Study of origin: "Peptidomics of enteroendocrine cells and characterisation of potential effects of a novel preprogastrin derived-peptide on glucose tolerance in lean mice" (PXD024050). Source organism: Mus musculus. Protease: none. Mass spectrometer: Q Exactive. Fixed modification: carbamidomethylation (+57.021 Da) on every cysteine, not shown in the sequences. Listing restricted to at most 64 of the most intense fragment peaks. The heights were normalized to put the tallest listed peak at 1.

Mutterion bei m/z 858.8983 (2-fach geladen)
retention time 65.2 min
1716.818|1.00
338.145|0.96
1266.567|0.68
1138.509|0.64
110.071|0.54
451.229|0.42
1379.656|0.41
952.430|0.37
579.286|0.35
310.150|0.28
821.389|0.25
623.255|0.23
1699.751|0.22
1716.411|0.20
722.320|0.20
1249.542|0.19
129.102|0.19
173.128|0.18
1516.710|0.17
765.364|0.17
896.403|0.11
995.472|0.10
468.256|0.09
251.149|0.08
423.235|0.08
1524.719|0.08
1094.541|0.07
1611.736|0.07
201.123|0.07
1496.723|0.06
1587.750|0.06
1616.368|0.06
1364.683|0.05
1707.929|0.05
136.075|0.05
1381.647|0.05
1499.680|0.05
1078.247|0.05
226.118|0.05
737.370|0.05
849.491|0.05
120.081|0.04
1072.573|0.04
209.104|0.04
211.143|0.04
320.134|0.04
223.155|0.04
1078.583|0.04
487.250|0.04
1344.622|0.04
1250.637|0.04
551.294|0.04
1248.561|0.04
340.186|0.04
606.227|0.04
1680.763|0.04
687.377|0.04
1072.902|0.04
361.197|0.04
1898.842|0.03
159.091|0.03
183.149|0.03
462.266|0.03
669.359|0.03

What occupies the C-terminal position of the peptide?
S, that is, serine.

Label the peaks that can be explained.
- y_5+, 623.255
- y_6+ +V, 722.320
- y_7+ +V, 821.389
- y_8+ +M, 952.430
- y_9+ +W, 1138.509
- y_10+ +Q, 1266.567
- y_11+ +L, 1379.656
- y_12+ +H, 1516.710
- y_13+ +A, 1587.750
- b_3+ +(ac)-SAH, 338.145
- b_4+ +L, 451.229
- b_5+ +Q, 579.286
- b_6+ +W, 765.364
- b_7+ +M, 896.403
- b_8+ +V, 995.472
- b_9+ +V, 1094.541
- b_10+ +R, 1250.637
- b_11+ +N, 1364.683
- b_12+ +C, 1524.719
- b_13+ +S, 1611.736
- y_5-NH3+, 606.227
- y_10-H2O+, 1248.561
- y_10-NH3+, 1249.542
- y_12-NH3+, 1499.680
- b_3-H2O+, 320.134
- a_3+, 310.150
- a_4+, 423.235
- a_5+, 551.294
- a_6+, 737.370
- a_12+, 1496.723
- int(AH), 209.104
- int(HL-CO), 223.155
- int(HL), 251.149
- immonium H, 110.071
- immonium W, 159.091

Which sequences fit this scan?
(ac)-SAHLQWMVVRNCSS (very high, 99%)

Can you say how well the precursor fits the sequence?
Since the calculated m/z is 858.9009, the error works out to -3.0 ppm.

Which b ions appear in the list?
b3, b4, b5, b6, b7, b8, b9, b10, b11, b12 and b13.